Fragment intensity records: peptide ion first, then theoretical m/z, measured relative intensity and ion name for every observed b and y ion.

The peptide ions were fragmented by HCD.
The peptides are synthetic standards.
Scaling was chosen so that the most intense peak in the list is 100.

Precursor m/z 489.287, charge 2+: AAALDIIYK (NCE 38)
143.081,"100.0" (b2)
147.113,"30.0" (y1)
214.119,"24.0" (b3)
310.176,"89.0" (y2)
423.260,"37.0" (y3)
442.230,"2.0" (b5)
536.344,"20.0" (y4)
651.371,"36.0" (y5)
764.455,"19.0" (y6)
835.492,"19.0" (y7)
906.529,"3.0" (y8)

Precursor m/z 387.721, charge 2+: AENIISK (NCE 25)
147.113,"8.0" (y1)
201.087,"46.0" (b2)
234.145,"35.0" (y2)
315.130,"14.0" (b3)
347.229,"30.0" (y3)
352.203,"1.0" (y6++)
460.313,"13.0" (y4)
574.356,"100.0" (y5)
703.398,"25.0" (y6)

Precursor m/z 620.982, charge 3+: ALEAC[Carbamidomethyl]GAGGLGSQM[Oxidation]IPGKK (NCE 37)
147.113,"9.0" (y1)
185.128,"45.0" (b2)
275.208,"5.0" (y2)
314.171,"12.0" (b3)
332.229,"6.0" (y3)
385.208,"1.0" (b4)
429.282,"100.0" (y4)
481.260,"2.0" (y9++)
542.366,"7.0" (y5)
594.824,"2.0" (y12++)
630.342,"2.0" (y13++)
658.853,"5.0" (y14++)
689.401,"6.0" (y6)
738.869,"7.0" (y15++)
774.387,"2.0" (y16++)
817.460,"3.0" (y7)
904.492,"3.0" (y8)
961.514,"24.0" (y9)
1074.598,"2.0" (y10)
1131.619,"5.0" (y11)
1188.641,"10.0" (y12)
1316.699,"5.0" (y14)

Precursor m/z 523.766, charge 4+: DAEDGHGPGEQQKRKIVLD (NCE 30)
134.045,"8.3" (y1)
187.071,"32.3" (b2)
247.129,"9.4" (y2)
316.114,"2.1" (b3)
470.940,"2.1" (y12+++)
489.947,"2.1" (y13+++)
535.634,"8.3" (y14+++)
554.641,"18.8" (y15+++)
564.348,"3.1" (y9++)
592.983,"57.3" (y16+++)
635.997,"100.0" (y17+++)
653.673,"2.1" (b18+++)
657.380,"3.1" (y11++)
659.676,"14.6" (y18+++)
705.907,"11.5" (y12++)
734.418,"25.0" (y13++)
802.947,"1.0" (y14++)
831.458,"2.1" (y15++)

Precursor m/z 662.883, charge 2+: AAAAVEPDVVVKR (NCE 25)
143.081,"9.0" (b2)
175.119,"4.0" (y1)
214.119,"25.0" (b3)
285.156,"45.0" (b4)
303.214,"2.0" (y2)
384.224,"31.0" (b5)
402.282,"3.0" (y3)
406.753,"6.0" (y7++)
471.274,"4.0" (y8++)
501.351,"3.0" (y4)
513.267,"24.0" (b6)
520.809,"11.0" (y9++)
556.327,"24.0" (y10++)
591.846,"33.0" (y11++)
600.419,"7.0" (y5)
627.364,"5.0" (y12++)
715.446,"2.0" (y6)
725.346,"2.0" (b8)
812.499,"100.0" (y7)
941.541,"67.0" (y8)
1040.610,"33.0" (y9)
1111.647,"9.0" (y10)
1182.684,"4.0" (y11)

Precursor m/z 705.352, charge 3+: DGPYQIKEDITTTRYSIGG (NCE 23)
133.061,"90.0" (y2)
173.056,"3.0" (b2)
246.145,"20.0" (y3)
270.108,"9.0" (b3)
427.722,"8.0" (y8++)
433.172,"8.0" (b4)
466.230,"7.0" (b8++)
478.246,"15.0" (y9++)
496.240,"6.0" (y5)
523.743,"44.0" (b9++)
534.788,"4.0" (y10++)
561.230,"19.0" (b5)
580.285,"14.0" (b10++)
630.809,"22.0" (b11++)
652.341,"15.0" (y6)
674.314,"29.0" (b6)
681.333,"5.0" (b12++)
720.870,"16.0" (y13++)
753.389,"42.0" (y7)
777.412,"20.0" (y14++)
809.907,"19.0" (b14++)
841.441,"14.0" (y15++)
854.437,"68.0" (y8)
891.439,"17.0" (b15++)
922.973,"11.0" (y16++)
931.452,"7.0" (b8)
934.955,"86.0" (b16++)
955.484,"76.0" (y9)
971.499,"11.0" (y17++)
991.497,"100.0" (b17++)
1020.008,"6.0" (b18++)
1046.479,"54.0" (b9)
1068.568,"4.0" (y10)
1159.563,"20.0" (b10)
1260.611,"4.0" (b11)

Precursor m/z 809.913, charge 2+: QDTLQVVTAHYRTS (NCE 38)
244.093,"43.0" (b2)
345.140,"58.0" (b3)
363.199,"10.0" (y3)
458.225,"18.0" (b4)
526.262,"20.0" (y4)
586.283,"6.0" (b5)
663.321,"31.0" (y5)
734.358,"33.0" (y6)
835.406,"69.0" (y7)
934.474,"100.0" (y8)
1033.542,"75.0" (y9)
1161.601,"56.0" (y10)
1274.685,"19.0" (y11)
1375.733,"11.0" (y12)

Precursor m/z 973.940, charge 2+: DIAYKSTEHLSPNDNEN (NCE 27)
229.118,"27.5" (b2)
262.103,"5.0" (y2)
300.155,"62.5" (b3)
376.146,"10.0" (y3)
463.219,"15.0" (b4)
605.216,"2.5" (y5)
678.346,"7.5" (b6)
702.269,"100.0" (y6)
728.857,"7.5" (b13++)
742.834,"7.5" (y13++)
779.393,"2.5" (b7)
786.370,"32.5" (b14++)
789.301,"55.0" (y7)
824.366,"17.5" (y14++)
843.392,"25.0" (b15++)
859.884,"27.5" (y15++)
902.385,"7.5" (y8)
907.913,"70.0" (b16++)
908.436,"47.5" (b8)
916.427,"12.5" (y16++)
1039.444,"15.0" (y9)
1045.495,"20.0" (b9)
1158.579,"50.0" (b10)
1168.487,"2.5" (y10)
1245.611,"57.5" (b11)
1269.534,"5.0" (y11)
1356.566,"12.5" (y12)
1484.661,"5.0" (y13)

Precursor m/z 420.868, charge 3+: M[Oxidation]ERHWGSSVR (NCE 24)
175.119,"14.3" (y1)
285.626,"14.3" (b4++)
346.180,"17.1" (y6++)
361.219,"8.6" (y3)
378.666,"14.3" (b5++)
407.177,"14.3" (b6++)
414.709,"5.7" (y7++)
433.186,"8.6" (b3)
448.251,"28.6" (y4)
450.693,"5.7" (b7++)
492.760,"22.9" (y8++)
494.209,"2.9" (b8++)
505.273,"100.0" (y5)
557.281,"14.3" (y9++)
570.245,"71.4" (b4)
691.352,"25.7" (y6)

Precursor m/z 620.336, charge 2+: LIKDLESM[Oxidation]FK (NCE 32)
147.113,"8.0" (y1)
227.175,"14.0" (b2)
294.181,"7.0" (y2)
355.270,"1.0" (b3)
441.217,"4.0" (y3)
470.297,"12.0" (b4)
507.252,"100.0" (y8++)
528.249,"17.0" (y4)
563.794,"16.0" (y9++)
583.381,"2.0" (b5)
657.291,"15.0" (y5)
712.424,"2.0" (b6)
770.375,"21.0" (y6)
885.402,"66.0" (y7)
1013.497,"60.0" (y8)
1093.560,"2.0" (b9)
1126.581,"4.0" (y9)

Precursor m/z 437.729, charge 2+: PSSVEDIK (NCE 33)
147.113,"84.0" (y1)
185.092,"25.0" (b2)
260.197,"99.0" (y2)
272.124,"16.0" (b3)
371.193,"7.0" (b4)
375.224,"21.0" (y3)
500.235,"6.0" (b5)
504.266,"20.0" (y4)
603.335,"13.0" (y5)
615.262,"31.0" (b6)
690.367,"40.0" (y6)
777.399,"100.0" (y7)

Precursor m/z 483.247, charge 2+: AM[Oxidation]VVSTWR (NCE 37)
175.119,"88.9" (y1)
219.080,"66.7" (b2)
318.148,"15.3" (b3)
361.198,"6.9" (y2)
462.246,"8.3" (y3)
549.278,"55.6" (y4)
648.346,"83.3" (y5)
747.415,"100.0" (y6)

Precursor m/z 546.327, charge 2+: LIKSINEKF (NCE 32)
166.086,"23.0" (y1)
227.175,"16.0" (b2)
294.181,"16.0" (y2)
433.243,"49.0" (y7++)
489.785,"14.0" (y8++)
537.267,"14.0" (y4)
650.351,"11.0" (y5)
737.383,"49.0" (y6)
798.472,"8.0" (b7)
865.478,"100.0" (y7)
978.562,"11.0" (y8)

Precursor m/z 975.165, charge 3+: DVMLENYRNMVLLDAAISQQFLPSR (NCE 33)
175.119,"17.0" (y1)
215.103,"13.0" (b2)
262.151,"5.0" (y2)
346.143,"13.0" (b3)
359.204,"100.0" (y3)
459.227,"6.0" (b4)
472.288,"24.0" (y4)
568.264,"10.0" (b9++)
619.356,"18.0" (y5)
633.784,"19.0" (b10++)
683.318,"11.0" (b11++)
739.860,"10.0" (b12++)
747.415,"13.0" (y6)
796.402,"3.0" (b13++)
853.916,"3.0" (b14++)
875.473,"19.0" (y7)
889.434,"3.0" (b15++)
962.505,"52.0" (y8)
1021.477,"5.0" (b8)
1075.589,"27.0" (y9)
1135.520,"13.0" (b9)
1146.627,"17.0" (y10)
1217.664,"12.0" (y11)
1266.561,"15.0" (b10)
1332.691,"15.0" (y12)
1365.629,"25.0" (b11)
1445.775,"6.0" (y13)
1478.713,"13.0" (b12)
1558.859,"2.0" (y14)
1591.797,"6.0" (b13)
1706.824,"4.0" (b14)
1848.898,"4.0" (b16)